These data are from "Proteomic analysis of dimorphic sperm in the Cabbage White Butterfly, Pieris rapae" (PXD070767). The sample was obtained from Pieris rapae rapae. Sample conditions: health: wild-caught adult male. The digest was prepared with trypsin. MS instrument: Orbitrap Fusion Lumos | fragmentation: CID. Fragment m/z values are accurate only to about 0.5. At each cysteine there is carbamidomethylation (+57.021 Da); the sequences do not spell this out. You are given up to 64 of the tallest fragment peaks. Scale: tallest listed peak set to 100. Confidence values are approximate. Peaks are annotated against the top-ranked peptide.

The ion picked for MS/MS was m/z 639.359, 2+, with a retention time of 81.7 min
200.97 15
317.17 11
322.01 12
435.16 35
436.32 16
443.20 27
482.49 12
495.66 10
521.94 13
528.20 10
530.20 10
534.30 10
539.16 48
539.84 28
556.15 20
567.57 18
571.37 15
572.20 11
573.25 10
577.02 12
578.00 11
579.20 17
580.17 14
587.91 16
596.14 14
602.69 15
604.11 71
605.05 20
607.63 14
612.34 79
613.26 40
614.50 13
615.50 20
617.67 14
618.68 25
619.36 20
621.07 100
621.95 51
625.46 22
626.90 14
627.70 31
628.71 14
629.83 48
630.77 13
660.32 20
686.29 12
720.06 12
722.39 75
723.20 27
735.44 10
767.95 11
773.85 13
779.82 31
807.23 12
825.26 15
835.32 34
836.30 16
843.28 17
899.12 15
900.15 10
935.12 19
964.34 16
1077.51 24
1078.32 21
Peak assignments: 322.01 is y2 +M[Oxidation]R, 435.16 is y3 +I, 534.30 is y4 +V, 722.39 is y6 +ST, 835.32 is y7 +I, 964.34 is y8 +E, 1077.51 is y9 +L, 539.16 is y9 2+, 200.97 is b2 +TV, 443.20 is b4 +LE, 723.20 is y6 iso1, 836.30 is y7 iso1
Candidate peptides:
- TVLEISTVIM[Oxidation]R - 99%
Mods: oxidation on M10
Formula: C55H100N14O18S
Share of listed intensity explained: 23%
Bonds covered: 7 of 10
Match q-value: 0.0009
Measured neutral mass: 1276.703 Da
Order not shown by the fragments: T1-V2, S6-T7, M10-R11